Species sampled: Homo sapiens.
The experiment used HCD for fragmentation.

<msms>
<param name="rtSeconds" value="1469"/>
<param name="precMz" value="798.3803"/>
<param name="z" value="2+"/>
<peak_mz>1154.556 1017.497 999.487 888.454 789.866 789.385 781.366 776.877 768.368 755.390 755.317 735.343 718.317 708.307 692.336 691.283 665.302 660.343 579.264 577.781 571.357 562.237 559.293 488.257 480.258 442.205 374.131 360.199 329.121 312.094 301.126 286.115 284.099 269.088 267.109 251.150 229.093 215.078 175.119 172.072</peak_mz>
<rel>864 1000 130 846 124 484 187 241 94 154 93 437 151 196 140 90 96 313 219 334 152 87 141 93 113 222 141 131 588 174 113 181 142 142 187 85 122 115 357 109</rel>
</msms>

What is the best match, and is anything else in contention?
1. [+43.0058]-GNNLHEVETAQGQR (very high)

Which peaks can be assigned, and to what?
175.119 is y(1), 360.199 is y(3), 488.257 is y(4), 559.293 is y(5), 660.343 is y(6), 789.385 is y(7), 888.454 is y(8), 1017.497 is y(9), 1154.556 is y(10), 577.781 is y(10)^2+, 215.078 is b(2), 329.121 is b(3), 442.205 is b(4), 579.264 is b(5), 708.307 is b(6), 999.487 is y(9)-H2O, 312.094 is b(3)-NH3, 562.237 is b(5)-NH3, 691.283 is b(6)-NH3, 301.126 is a(3), 789.866 is prec-NH3^2+, 229.093 is int NN, 251.150 is int LH, 267.109 is int HE

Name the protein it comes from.
Probable RNA-binding protein EIF1AD (EIF1AD, Q8N9N8), residues 35 to 48.

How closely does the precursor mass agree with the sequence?
Error +0.8 ppm vs. calculated m/z 798.3797.